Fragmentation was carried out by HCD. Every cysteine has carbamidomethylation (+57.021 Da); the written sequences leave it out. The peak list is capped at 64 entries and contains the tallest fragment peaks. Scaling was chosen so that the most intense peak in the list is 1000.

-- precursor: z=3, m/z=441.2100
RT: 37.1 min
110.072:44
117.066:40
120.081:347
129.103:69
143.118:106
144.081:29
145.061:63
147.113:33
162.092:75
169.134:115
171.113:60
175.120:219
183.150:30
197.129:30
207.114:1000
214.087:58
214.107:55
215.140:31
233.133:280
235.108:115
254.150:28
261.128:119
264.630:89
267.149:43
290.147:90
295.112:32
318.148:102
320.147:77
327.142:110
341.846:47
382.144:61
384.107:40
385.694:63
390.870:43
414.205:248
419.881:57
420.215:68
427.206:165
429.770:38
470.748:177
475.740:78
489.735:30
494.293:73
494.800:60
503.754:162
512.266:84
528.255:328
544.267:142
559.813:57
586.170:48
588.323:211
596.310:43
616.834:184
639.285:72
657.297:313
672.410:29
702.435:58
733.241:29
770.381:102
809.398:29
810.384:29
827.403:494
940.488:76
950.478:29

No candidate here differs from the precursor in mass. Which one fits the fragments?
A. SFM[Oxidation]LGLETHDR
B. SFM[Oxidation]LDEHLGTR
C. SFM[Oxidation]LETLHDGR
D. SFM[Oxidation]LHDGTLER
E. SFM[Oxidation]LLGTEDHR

The answer is SFM[Oxidation]LGLETHDR, option A.

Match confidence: confident
Marked peaks:
- y1, 175.120
- y2, 290.147
- y3, 427.206
- y3^2+, 214.107
- y4, 528.255
- y4^2+, 264.630
- y5, 657.297
- y6, 770.381
- y6^2+, 385.694
- y7, 827.403
- y7^2+, 414.205
- y8, 940.488
- y8^2+, 470.748
- y9^2+, 544.267
- b2, 235.108
- b3, 382.144
- y5-18, 639.285
- y5-18^2+, 320.147
- y7-18, 809.398
- y7-17, 810.384
- y9-64^2+, 512.266
- b3-64, 318.148
- a2, 207.114
- precursor-64^3+, 419.881
- internal LG-28, 143.118
- internal LG, 171.113
- internal M[Oxidation]L-28, 233.133
- internal M[Oxidation]L, 261.128
- internal FM[Oxidation], 295.112
- imm(H), 110.072
- imm(F), 120.081
- precursor-64^3+ 13C, 420.215